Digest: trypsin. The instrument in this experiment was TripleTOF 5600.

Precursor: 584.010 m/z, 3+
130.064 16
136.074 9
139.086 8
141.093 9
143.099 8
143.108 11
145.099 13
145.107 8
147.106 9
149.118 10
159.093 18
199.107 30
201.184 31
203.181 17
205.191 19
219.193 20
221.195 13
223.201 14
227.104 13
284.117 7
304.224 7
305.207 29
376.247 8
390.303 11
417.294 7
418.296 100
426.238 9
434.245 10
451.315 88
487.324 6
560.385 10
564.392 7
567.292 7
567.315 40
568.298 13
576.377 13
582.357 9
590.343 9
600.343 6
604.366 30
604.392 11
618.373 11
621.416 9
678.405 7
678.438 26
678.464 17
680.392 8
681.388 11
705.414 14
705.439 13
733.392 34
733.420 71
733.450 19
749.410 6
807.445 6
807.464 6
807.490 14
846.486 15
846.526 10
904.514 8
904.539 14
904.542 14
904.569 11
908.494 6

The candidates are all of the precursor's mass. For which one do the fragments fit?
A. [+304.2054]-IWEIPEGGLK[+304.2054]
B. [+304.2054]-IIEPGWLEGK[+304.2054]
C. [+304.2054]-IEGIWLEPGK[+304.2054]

Option A: [+304.2054]-IWEIPEGGLK[+304.2054]. b and y ions matched to peaks: 10 for A, 2 for B and 3 for C.

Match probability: 99%
Peak annotations:
| m/z | ion |
|---|---|
| 159.093 | imm(W) |
| 305.207 | cleaved tag |
| 390.303 | a1 |
| 418.296 | b1 |
| 451.315 | y1 |
| 564.392 | y2 |
| 576.377 | a2 |
| 604.366 | b2 |
| 604.392 | y3-NH3 |
| 621.416 | y3 |
| 678.438 | y4 |
| 705.414 | a3 |
| 733.420 | b3 |
| 807.490 | y5 |
| 846.486 | b4 |
| 904.542 | y6 |